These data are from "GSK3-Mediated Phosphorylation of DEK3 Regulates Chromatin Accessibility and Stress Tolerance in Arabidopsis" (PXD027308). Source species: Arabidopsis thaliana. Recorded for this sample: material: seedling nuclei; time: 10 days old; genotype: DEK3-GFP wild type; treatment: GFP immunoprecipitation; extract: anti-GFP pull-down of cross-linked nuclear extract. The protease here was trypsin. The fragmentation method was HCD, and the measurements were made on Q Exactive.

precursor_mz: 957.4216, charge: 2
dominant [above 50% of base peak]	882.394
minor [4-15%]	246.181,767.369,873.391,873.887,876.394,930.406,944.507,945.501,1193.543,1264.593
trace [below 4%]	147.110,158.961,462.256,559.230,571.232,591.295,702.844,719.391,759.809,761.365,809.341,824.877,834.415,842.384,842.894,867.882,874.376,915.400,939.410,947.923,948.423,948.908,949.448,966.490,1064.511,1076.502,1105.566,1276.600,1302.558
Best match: DDEK(hex)AETEDKESEVK
Match confidence: moderate
Neutral mass: 1912.829 Da
Peak assignments:
246.181: y2
462.256: y4
591.295: y5
719.391: y6
834.415: y7
842.384: y13(2+)
948.423: prec-H2O(2+)
948.908: prec-NH3(2+)
1064.511: y9
1193.543: y10
1264.593: y11